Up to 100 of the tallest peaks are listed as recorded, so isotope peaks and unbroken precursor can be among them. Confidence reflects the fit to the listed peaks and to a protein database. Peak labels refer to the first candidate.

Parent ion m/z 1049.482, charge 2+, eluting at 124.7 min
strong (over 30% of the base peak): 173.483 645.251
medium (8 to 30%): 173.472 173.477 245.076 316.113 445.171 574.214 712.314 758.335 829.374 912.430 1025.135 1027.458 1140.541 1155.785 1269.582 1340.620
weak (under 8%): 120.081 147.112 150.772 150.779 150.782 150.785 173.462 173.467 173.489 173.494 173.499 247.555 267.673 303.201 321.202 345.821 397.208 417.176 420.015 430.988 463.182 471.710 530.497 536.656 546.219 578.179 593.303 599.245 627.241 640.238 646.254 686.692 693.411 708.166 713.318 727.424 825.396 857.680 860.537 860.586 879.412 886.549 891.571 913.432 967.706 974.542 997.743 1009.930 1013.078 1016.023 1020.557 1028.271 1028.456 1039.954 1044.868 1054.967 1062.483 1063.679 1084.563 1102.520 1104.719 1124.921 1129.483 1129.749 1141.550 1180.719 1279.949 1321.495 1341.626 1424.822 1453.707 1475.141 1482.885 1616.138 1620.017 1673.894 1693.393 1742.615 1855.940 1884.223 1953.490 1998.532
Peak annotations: y1 +K at 147.112, y3 +SY at 397.208, y6 +GEE at 712.314, y7 +L at 825.396, y8 +S at 912.430, y9 +D at 1027.458, y10 +L at 1140.541, y11 +E at 1269.582, y12 +A at 1340.620, y13 +I at 1453.707, b4 at 445.171, b5 +E at 574.214, b6 +A at 645.251, b7 +I at 758.335, b8 +A at 829.374, b6-H2O at 627.241, a4 at 417.176, a5 at 546.219, internal DEA at 316.113, internal AFDE at 463.182, Imm-F at 120.081, b6 M+1 at 646.254, y6 M+1 at 713.318, y8 M+1 at 913.432, y9 M+1 at 1028.456, y10 M+1 at 1141.550, y12 M+1 at 1341.626
First choice: [-17.0265]-QAFDEAIAELDSLGEESYK (prob. 99%)
Bonds covered: 12 of 18
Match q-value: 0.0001
Organism: Chlamydomonas reinhardtii
Neutral mass: 2096.949 Da
Residues the ladder does not order: Q1-D4, G14-E16, S17-Y18

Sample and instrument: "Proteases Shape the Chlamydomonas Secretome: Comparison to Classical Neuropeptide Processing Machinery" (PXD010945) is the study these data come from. The sample material stems from Chlamydomonas reinhardtii. Experimental condition: material: soluble secretome of mating gametes; extract: SDS-PAGE gel slice, tryptic digest. Proteins were cut into peptides with trypsin. MS/MS on Orbitrap Fusion, fragmentation by HCD.